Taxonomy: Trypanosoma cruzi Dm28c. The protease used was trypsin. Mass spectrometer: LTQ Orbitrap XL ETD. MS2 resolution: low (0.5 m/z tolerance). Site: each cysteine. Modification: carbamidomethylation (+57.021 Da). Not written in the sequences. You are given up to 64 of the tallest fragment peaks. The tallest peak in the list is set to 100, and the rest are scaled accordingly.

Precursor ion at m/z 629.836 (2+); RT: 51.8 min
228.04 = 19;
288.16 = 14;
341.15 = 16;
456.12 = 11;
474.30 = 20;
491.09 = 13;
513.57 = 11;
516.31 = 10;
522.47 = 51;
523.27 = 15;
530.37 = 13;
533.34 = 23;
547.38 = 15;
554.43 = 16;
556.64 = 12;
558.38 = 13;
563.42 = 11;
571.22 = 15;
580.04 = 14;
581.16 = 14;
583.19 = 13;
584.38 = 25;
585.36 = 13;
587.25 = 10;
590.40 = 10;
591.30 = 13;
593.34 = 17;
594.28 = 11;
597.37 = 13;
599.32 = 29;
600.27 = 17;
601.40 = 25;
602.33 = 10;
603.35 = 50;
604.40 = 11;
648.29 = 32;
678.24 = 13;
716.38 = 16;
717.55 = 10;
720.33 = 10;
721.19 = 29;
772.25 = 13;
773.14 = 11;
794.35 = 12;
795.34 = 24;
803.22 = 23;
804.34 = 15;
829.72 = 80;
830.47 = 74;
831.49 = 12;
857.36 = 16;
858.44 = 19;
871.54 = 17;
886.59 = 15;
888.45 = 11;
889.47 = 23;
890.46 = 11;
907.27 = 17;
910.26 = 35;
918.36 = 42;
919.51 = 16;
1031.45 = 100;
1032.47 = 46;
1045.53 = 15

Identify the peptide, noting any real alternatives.
VQLDSLEADIR (confidence 0.99)

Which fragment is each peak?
[(1031.45, "y9"), (603.35, "y5"), (1032.47, "y9 iso1"), (918.36, "y8"), (803.22, "y7"), (474.30, "y4"), (228.04, "b2"), (716.38, "y6"), (919.51, "y8 iso1"), (341.15, "b3"), (804.34, "y7 iso1"), (288.16, "y2"), (604.40, "y5 iso1"), (456.12, "b4"), (516.31, "y9^2")]